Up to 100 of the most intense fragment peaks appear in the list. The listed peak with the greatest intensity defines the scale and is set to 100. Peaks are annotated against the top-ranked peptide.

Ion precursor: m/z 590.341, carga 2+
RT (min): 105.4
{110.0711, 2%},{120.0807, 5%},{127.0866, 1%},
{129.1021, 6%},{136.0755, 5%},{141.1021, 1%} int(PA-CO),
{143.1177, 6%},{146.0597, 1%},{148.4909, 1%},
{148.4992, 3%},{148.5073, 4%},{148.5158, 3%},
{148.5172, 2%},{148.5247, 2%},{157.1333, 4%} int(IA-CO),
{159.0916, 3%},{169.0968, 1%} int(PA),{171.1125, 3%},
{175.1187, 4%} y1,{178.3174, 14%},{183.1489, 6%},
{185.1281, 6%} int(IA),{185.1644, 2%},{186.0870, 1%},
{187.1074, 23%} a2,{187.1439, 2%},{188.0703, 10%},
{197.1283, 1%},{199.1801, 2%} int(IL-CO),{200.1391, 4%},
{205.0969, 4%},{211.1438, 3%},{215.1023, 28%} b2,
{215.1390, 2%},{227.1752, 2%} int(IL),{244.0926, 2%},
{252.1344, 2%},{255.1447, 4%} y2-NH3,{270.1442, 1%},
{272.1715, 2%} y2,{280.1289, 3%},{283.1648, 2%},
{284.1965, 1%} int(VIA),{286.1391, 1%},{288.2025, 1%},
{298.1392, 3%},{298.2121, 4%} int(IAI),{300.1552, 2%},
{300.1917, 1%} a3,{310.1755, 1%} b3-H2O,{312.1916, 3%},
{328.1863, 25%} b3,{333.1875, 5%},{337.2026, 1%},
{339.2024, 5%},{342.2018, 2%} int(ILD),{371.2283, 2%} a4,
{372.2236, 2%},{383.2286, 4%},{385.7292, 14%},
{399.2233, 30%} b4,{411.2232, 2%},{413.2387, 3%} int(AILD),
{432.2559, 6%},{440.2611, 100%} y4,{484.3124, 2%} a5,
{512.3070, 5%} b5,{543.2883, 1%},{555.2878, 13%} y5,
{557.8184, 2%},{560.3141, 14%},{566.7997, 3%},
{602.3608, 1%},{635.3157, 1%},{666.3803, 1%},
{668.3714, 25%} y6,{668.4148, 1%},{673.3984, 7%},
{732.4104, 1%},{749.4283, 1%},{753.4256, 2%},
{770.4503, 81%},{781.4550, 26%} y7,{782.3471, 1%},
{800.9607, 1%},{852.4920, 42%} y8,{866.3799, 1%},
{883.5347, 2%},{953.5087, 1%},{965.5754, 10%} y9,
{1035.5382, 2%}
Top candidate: DVIAILDPAPR
Est. probability: 99%
Close rivals: none in contention
PTMs: none; Formula: C53H90N14O16; Monoisotopic mass: 1178.6659 Da; Share of listed intensity explained: 57%; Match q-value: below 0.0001; Order taken from the database: D1-V2, P8-A9

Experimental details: Sample conditions: organism: Homo sapiens; method: Orbitrap Fusion Lumos, trypsin digest, EThcD. Peptides were produced with trypsin as the protease. Fragmentation used: HCD.